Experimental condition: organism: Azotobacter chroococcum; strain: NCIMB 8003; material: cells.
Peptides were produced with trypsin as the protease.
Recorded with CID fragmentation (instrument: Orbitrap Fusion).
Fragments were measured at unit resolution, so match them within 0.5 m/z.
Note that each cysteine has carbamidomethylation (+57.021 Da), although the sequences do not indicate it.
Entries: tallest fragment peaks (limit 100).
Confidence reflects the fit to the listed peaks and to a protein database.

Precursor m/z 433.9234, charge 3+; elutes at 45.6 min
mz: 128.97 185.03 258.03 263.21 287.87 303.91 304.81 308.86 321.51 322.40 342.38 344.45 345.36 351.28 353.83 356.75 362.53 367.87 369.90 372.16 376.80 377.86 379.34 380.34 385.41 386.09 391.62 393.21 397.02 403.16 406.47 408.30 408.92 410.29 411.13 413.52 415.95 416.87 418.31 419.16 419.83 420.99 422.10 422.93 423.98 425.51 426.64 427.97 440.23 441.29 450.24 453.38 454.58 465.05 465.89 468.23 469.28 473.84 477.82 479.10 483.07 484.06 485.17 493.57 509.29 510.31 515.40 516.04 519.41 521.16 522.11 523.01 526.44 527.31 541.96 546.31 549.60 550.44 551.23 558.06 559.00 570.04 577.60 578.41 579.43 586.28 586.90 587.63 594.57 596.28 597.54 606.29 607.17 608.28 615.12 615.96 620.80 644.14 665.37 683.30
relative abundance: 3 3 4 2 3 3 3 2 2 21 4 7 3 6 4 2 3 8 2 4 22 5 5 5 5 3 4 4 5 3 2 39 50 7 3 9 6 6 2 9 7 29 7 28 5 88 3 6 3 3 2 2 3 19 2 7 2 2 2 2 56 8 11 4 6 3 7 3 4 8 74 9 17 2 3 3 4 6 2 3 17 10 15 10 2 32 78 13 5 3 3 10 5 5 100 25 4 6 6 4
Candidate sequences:
1. AGENIGALLRGTK (99%)
Elemental formula: C55H98N18O18 | Matched intensity: 27% | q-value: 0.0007 | Residues whose order the peaks leave open: G6-K13
Fragment ions:
258.03 → b3
372.16 → b4
408.30 → y8^2+
465.05 → y9^2+
485.17 → b5
522.11 → y10^2+
577.60 → b12^2+ or y11-H2O^2+
586.28 → y11^2+
615.12 → y12^2+